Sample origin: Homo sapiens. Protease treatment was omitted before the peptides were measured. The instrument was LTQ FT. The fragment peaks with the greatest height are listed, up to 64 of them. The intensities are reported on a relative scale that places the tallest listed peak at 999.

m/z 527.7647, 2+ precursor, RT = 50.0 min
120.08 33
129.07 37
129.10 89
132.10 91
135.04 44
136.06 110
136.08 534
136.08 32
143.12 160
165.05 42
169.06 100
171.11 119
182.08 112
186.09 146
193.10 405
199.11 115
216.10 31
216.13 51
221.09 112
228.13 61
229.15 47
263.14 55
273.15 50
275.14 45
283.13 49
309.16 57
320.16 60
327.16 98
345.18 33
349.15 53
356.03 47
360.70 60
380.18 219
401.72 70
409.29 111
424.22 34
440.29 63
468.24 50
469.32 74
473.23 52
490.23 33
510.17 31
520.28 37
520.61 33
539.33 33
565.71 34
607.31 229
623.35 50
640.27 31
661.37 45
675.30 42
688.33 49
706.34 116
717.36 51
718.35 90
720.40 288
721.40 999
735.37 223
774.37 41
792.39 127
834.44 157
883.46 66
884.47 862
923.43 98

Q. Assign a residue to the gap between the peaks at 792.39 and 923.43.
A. The residue matching the gap of 131.04 is methionine (M), residue mass 131.04.

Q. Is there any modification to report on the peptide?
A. No, there is none to report.

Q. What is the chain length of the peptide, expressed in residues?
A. Length: 9 residues.

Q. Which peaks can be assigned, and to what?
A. 132.10 [y_1], 136.08 [Y immonium], 193.10 [a_2], 221.09 [b_2], 263.14 [y_2], 320.16 [b_3], 327.16 [int. SKE-H2O], 345.18 [int. SKE], 473.23 [int. QSKE], 520.28 [y_4], 607.31 [y_5], 718.35 [y_6-NH3], 735.37 [y_6], 774.37 [b_7-H2O], 792.39 [b_7], 834.44 [y_7], 923.43 [b_8]

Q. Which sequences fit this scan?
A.
1. GYVQSKEMI (near certain, 99%)

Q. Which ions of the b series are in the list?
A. b2, b3, b7 and b8.

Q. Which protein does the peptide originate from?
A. 26S proteasome non-ATPase regulatory subunit 3 (PSMD3, O43242), residues 456 to 464.

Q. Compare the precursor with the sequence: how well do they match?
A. The m/z calculates to 527.7655, so the error is -1.5 ppm.

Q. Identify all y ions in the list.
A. y1, y2, y4, y5, y6 and y7.